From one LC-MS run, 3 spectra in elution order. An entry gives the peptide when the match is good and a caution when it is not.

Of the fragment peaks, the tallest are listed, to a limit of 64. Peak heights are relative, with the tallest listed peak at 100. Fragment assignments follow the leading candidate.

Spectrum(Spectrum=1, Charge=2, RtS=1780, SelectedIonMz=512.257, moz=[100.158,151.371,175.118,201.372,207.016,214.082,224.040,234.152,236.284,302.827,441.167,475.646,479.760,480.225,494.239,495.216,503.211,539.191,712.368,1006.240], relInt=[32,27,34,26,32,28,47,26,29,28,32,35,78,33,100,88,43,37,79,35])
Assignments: -
Call: no reliable match

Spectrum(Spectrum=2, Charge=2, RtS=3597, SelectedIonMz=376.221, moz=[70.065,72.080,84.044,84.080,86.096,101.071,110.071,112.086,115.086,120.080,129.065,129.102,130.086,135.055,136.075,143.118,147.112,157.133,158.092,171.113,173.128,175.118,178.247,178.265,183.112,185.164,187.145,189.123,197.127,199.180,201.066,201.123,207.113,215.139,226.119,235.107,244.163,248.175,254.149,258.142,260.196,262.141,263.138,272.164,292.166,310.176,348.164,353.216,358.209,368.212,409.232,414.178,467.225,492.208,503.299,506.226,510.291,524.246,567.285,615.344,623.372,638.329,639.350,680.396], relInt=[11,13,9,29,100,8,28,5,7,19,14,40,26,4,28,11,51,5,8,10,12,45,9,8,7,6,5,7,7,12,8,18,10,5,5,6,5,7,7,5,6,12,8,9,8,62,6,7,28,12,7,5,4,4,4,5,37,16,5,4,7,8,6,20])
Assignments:
147.112 y1 +K
260.196 y2 +L
510.291 y4 +YS
623.372 y5 +I
680.396 y6 +G
129.065 b2 +AG
129.102 y1-H2O
130.086 y1-NH3
101.071 a2
84.080 imm(K-NH3)
86.096 imm(L/I)
136.075 imm(Y)
Call: AGIYSLK 0.80

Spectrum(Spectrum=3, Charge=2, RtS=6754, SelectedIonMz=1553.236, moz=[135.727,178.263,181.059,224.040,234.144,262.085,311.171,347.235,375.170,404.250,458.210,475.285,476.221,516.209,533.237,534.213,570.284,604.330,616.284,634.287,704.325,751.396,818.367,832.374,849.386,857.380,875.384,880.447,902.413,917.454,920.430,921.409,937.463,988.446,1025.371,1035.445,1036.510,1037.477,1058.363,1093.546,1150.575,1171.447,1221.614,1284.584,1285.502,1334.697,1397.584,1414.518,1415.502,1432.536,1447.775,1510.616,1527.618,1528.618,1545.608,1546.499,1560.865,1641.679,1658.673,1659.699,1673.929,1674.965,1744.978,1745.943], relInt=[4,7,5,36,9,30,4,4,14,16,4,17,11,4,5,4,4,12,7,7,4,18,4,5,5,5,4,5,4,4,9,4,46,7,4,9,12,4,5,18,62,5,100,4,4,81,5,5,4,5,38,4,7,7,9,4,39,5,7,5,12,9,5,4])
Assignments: -
Call: no peptide assigned

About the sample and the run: Sample details: organism: Saccharomyces cerevisiae. Proteolysis was carried out with trypsin. Frag. method: HCD.